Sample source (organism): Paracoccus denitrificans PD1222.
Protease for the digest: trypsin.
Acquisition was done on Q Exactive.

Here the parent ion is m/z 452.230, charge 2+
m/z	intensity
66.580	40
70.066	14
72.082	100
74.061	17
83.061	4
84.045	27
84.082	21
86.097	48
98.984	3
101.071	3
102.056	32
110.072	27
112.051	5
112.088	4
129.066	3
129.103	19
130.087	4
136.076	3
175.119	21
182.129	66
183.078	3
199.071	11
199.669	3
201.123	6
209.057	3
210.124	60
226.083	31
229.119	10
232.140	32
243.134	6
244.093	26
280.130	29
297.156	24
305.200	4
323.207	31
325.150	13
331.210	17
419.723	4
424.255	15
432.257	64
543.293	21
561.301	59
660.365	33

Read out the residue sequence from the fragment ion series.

Precursor (2+) at m/z 452.230: neutral mass 902.445 Da.

y ions: C-terminus first, starting mass water plus a proton (19.018):
y1 175.119: +156.101 = R
y2 232.140: +57.021 = G
y3 331.210: +99.070 = V
y4 432.257: +101.047 = T
y5 561.301: +129.044 = E
y6 660.365: +99.064 = V
Remainder from the last y ion to MH+: 243.09 = a gap that may be D + Q, or E + N, or G + W (this step gives no order)

Putting the steps together: {243.09}VETVGR. This is not a full sequence.

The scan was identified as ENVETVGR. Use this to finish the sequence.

243.09: EN, 243.086 by calculation
Its calculated mass is 902.446 Da, and the precursor gives 902.445.

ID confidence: confident
Peak assignments:
72.082 imm. V
432.257 y4
561.301 y5
660.365 y6
102.056 a1
232.140 y2
226.083 b2-H2O
84.045 imm. E-H2O
244.093 b2
543.293 y5-H2O
175.119 y1
74.061 imm. T
331.210 y3
325.150 b3-H2O
229.119 internal-VE
201.123 internal-TV
112.088 imm. R-NH3